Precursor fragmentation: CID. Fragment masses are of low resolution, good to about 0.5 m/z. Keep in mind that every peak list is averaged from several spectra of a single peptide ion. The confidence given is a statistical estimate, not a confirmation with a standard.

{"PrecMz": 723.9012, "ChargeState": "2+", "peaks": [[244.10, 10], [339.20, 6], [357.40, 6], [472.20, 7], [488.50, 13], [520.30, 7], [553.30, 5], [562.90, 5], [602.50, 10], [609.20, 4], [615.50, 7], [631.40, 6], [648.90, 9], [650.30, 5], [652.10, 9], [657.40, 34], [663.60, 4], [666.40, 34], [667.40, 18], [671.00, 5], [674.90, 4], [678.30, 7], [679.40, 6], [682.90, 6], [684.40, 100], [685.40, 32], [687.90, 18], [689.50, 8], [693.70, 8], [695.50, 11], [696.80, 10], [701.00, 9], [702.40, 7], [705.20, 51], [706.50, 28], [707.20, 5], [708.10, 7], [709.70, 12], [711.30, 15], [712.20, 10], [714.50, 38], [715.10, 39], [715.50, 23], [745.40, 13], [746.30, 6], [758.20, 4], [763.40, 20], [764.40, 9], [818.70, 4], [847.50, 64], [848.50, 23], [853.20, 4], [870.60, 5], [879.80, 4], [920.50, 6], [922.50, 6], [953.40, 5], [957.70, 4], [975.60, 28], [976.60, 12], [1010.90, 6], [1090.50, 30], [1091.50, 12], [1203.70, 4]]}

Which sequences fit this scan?
  DQIDKYPVSLLR (confidence 0.99)

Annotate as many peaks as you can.
244.10 (b(2)) | 339.20 (b(3)-H2O) | 472.20 (b(4)) | 488.50 (y(8)++ or y(4)) | 602.50 (y(10)++) | 657.40 (y(11)-H2O++) | 666.40 (y(11)++) | 684.40 (y(6)) | 685.40 (y(6) isotope) | 715.10 (precursor-H2O++) | 745.40 (b(6)-H2O) | 763.40 (b(6)) | 764.40 (b(6) isotope) | 847.50 (y(7)) | 848.50 (y(7) isotope) | 957.70 (y(8)-H2O) | 975.60 (y(8)) | 976.60 (y(8) isotope) | 1090.50 (y(9)) | 1091.50 (y(9) isotope) | 1203.70 (y(10))

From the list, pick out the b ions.
b2, b4 and b6.